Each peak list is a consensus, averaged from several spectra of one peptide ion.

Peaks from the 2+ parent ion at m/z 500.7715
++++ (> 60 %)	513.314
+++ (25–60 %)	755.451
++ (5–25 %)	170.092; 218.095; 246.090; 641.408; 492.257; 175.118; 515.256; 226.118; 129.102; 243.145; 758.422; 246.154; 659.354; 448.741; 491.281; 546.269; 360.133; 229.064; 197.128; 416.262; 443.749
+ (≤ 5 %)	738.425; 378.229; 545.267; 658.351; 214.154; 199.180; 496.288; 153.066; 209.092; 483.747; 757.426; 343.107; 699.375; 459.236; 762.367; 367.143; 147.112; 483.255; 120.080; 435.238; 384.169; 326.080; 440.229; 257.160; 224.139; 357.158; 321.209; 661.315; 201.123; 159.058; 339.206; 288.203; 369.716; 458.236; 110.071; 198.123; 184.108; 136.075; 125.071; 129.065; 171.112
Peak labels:
175.118 → y1 +R
288.203 → y2 +L
416.262 → y4 +GA
513.314 → y5 +P
257.160 → y5^2
641.408 → y6 +K
321.209 → y6^2
755.451 → y7 +N
378.229 → y7^2
443.749 → y8^2 +M
246.090 → b2 +NM
360.133 → b3 +N
496.288 → y5-NH3
738.425 → y7-NH3
369.716 → y7-NH3^2
435.238 → y8-NH3^2
229.064 → b2-NH3
343.107 → b3-NH3
218.095 → a2
492.257 → prec-NH3^2
129.065 → GA internal
226.118 → PGA internal
243.145 → NK internal
339.206 → PGAL internal
Interpretation: NMNKPGALR, 99%
Molecular formula: C41H73N15O12S | Calculated mass: 999.5284 Da | Share of listed intensity explained: 62% | Bond coverage: 7 of 8 | From protein: Uridylate kinase (pyrH, P0A7E9) | Position in protein: 219-227 | Residues whose order the peaks leave open: G6-A7

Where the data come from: Taxonomy: Escherichia coli. Fragmentation = HCD.